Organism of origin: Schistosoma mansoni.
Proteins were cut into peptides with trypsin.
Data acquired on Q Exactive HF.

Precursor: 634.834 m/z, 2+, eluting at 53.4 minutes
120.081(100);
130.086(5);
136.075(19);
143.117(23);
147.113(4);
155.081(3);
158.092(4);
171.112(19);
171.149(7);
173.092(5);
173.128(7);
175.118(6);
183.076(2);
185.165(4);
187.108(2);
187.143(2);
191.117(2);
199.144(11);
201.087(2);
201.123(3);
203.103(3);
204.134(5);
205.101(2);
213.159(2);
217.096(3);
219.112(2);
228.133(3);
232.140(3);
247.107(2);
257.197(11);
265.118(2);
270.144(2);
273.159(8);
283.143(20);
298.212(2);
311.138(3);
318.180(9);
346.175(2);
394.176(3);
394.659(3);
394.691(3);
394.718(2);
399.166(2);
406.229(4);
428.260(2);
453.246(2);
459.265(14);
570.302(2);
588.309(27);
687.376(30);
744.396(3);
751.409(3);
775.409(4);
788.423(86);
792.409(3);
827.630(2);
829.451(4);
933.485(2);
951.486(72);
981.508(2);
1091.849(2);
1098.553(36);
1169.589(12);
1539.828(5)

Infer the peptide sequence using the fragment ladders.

In neutral form, the 2+ precursor at m/z 634.834 has a mass of 1267.653 Da.

Beginning at water plus a proton (19.018), read the y ions from the C-terminus:
y1 175.118: +156.100 = R
y2 232.140: +57.022 = G
y4 459.265: +227.125 = a gap that could be A + R, or L/I + N, or Q + V
y5 588.309: +129.044 = E
y6 687.376: +99.067 = V
y7 788.423: +101.047 = T
y8 951.486: +163.063 = Y
y9 1098.553: +147.067 = F
y10 1169.589: +71.036 = A
Mass difference, last y ion to MH+: 99.07 = V

b series, reading in from the N-terminus, initial value a proton (1.007):
b2 171.112: +170.105 = a gap that could be A + V, or G + L/I
b3 318.180: +147.068 = F

Together the steps give VAFYTVE{227.125}GR, with each open stretch written as its mass.

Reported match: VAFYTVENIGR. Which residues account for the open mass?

- NI: calculated 227.127, observed 227.125
The peptide's calculated mass is 1267.656 Da.

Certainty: 99%
Fragment matches:
y1: 175.12
y2: 232.14
y4: 459.27
y5: 588.31
y6: 687.38
y7: 788.42
y7^2+: 394.72
y8: 951.49
y9: 1098.55
y10: 1169.59
b2: 171.11
b3: 318.18
y1-17: 158.09
y5-18: 570.30
a2: 143.12
int TV-28: 173.13
int AF-28: 191.12
int TV: 201.12
int AF: 219.11
int NI: 228.13
int YT-18: 247.11
int YT: 265.12
int FY-28: 283.14
int FY: 311.14
immonium F: 120.08
immonium Y: 136.08